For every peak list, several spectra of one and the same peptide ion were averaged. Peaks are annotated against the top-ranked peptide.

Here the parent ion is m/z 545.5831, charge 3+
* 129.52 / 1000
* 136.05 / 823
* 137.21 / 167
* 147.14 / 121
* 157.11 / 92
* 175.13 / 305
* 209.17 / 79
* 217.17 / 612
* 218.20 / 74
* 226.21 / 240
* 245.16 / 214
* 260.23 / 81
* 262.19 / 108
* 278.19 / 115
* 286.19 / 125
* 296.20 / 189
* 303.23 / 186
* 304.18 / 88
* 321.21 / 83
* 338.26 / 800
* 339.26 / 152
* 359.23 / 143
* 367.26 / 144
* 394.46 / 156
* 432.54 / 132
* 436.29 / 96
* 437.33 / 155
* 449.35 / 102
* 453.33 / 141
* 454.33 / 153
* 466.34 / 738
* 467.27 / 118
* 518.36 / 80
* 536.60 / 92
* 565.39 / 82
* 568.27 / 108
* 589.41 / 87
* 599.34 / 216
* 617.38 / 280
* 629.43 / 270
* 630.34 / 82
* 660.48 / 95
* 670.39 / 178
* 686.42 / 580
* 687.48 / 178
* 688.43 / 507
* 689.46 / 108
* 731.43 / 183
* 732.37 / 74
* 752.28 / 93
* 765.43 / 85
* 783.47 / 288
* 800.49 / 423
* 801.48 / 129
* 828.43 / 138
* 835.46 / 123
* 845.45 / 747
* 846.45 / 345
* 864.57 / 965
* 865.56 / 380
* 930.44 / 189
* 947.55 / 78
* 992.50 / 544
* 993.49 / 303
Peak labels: 136.05: immonium Y, 466.34: y3, 686.42: y5, 688.43: b7, 800.49: y6, 175.13: y1, 783.47: y6-NH3, 617.38: b6, 629.43: y4, 599.34: b6-H2O, 296.20: b3, 303.23: y2, 670.39: y11(2+) or b7-H2O, 687.48: y5 13C, 454.33: b5, 367.26: b4, 801.48: y6 13C, 835.46: b8, 467.27: y3 13C, 278.19: b3-H2O, 689.46: b7 13C, 449.35: y3-NH3, 436.29: b5-H2O, 589.41: a6, 630.34: y4 13C, 947.55: y7
Sequence: ASHASYAFNGYYQR, probability 99%
Mods: none
Calculated mass: 1633.7274 Da
Cleavages seen: 11 of 13
Order taken from the database: A1-H3

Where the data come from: organism=Zea mays. For these spectra the fragmentation method was HCD. Fragment tolerance: 0.5 m/z.